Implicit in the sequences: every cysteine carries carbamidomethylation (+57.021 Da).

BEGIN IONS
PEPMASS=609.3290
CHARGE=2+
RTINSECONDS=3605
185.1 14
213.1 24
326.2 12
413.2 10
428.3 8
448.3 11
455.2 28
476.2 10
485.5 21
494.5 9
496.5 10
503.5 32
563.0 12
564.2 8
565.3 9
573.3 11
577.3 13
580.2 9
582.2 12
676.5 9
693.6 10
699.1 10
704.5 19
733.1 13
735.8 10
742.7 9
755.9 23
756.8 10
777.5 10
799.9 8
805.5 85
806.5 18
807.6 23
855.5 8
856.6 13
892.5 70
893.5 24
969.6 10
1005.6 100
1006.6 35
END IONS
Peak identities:
476.2  y3
704.5  y5
805.5  y6
892.5  y7
1005.6  y8
503.5  y8 2+
213.1  b2
326.2  b3
413.2  b4
496.5  b5-H2O
185.1  a2
806.5  y6 13C
893.5  y7 13C
1006.6  y8 13C
Top hit: VLISTDLWS(+27.99)R (medium)

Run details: The sample derives from Trypanosoma cruzi Dm28c. Sample conditions: strain: Dm28c; treatment: pull-down bait TceIF4AIII. Peptides were produced with trypsin as the protease. Mass spectrometer: LTQ Orbitrap XL ETD. Fragment m/z values are accurate only to about 0.5.